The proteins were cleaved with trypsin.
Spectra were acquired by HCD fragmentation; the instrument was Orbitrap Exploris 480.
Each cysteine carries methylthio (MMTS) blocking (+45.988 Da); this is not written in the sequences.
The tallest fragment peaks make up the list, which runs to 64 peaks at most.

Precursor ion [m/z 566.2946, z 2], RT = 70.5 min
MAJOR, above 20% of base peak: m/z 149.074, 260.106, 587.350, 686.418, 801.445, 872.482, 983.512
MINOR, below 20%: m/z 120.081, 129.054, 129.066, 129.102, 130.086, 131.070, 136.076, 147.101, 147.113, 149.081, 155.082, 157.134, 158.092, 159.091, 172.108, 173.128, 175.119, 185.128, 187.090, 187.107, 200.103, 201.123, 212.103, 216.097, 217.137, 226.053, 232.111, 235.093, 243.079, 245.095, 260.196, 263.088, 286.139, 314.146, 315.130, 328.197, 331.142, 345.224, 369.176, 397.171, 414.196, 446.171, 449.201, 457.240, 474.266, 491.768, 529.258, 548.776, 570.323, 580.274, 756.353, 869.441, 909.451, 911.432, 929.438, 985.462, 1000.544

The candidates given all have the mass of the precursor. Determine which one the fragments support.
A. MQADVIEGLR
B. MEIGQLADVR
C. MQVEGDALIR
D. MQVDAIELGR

Candidate A: MQADVIEGLR. Matched b and y fragment ions: 11 for A, 2 for B, 5 for C and 7 for D.

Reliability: secure
Fragment annotation:
158.09 y1-NH3
172.11 internal QA-CO
175.12 y1
200.10 internal QA
232.11 a2
243.08 b2-NH3
260.11 b2
286.14 internal ADV
315.13 internal QAD
328.20 y3-NH3
331.14 b3
345.22 y3
414.20 internal QADV
446.17 b4
457.24 y4-NH3
474.27 y4
491.77 y9-H2O^2+
570.32 y5-NH3
587.35 y5
686.42 y6
801.45 y7
872.48 y8
983.51 y9-NH3
1000.54 y9